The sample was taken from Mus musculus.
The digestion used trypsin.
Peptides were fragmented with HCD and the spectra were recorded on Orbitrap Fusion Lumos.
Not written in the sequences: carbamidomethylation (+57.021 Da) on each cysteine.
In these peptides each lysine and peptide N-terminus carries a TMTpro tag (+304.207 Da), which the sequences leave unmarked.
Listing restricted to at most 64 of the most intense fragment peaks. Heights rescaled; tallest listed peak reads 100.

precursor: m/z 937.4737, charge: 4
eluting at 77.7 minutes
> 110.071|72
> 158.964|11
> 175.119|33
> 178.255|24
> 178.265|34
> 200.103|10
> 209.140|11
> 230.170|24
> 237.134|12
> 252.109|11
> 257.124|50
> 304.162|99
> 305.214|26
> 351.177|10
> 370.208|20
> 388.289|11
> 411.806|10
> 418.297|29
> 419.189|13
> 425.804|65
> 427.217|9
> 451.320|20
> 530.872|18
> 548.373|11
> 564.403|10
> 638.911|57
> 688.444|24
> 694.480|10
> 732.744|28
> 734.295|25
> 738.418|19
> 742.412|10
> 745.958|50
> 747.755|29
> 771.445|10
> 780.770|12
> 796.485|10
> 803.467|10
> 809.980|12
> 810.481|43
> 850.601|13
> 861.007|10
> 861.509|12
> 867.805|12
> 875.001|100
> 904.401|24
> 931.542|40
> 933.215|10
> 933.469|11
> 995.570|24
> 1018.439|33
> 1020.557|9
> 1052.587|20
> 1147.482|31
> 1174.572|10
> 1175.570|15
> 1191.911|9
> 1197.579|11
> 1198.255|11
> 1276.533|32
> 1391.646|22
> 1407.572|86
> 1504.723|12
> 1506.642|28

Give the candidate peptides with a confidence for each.
LKPLTDVDEEIQNHVMEENGIGEEDER
Match confidence: 99%

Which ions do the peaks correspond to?
y1 175.119
y2 304.162
y3 419.189
y6 734.295
y8 904.401
y9 1018.439
y10 1147.482
y11 1276.533
y12 1407.572
y13 1506.642
b1 418.297
b2 850.601
b2^2 425.804
b4^2 530.872
b6^2 638.911
b7^2 688.444
b8^2 745.958
b9^2 810.481
b10^2 875.001
b11^2 931.542
b12^2 995.570
b13^2 1052.587
b14^3 747.755
b15^3 780.770
precursor-NH3^4 933.215
int HV-CO 209.140
int HV 237.134
int NH 252.109
int NHV 351.177
int PLTD 427.217
H immonium 110.071
whole tag 305.214
precursor-NH3^4 isotope 933.469

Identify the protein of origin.
Proteasome activator complex subunit 4 (Psme4, Q5SSW2), residues 1541 to 1567.

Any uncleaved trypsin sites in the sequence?
Zero missed sites.

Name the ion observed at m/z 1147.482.
m/z 1147.482 is assigned as y10, that is, the last 10 residues (ENGIGEEDER), charge 1+.

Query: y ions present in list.
y1, y2, y3, y6, y8, y9, y10, y11, y12 and y13.